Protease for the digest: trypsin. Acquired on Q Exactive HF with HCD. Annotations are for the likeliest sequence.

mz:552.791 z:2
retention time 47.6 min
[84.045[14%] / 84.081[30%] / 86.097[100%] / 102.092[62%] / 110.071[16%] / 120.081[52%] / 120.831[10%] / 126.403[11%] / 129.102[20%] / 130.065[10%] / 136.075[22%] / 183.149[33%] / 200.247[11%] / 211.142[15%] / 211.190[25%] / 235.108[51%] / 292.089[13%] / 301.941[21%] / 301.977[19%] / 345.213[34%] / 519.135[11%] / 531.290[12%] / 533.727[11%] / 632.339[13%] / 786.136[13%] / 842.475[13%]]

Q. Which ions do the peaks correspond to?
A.
immonium K-17 84.081
immonium L/I 86.097
immonium F 120.081
y1-18 129.102
a2 235.108
y3 345.213
y4 531.290
y5 632.339
y7 842.475

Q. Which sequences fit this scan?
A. DFPLTWPTK
Probability correct: 0.99

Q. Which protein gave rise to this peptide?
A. Hordoindoline-B1 (HINB-1, Q9FSI9, Hordeum vulgare), residues 62 to 70.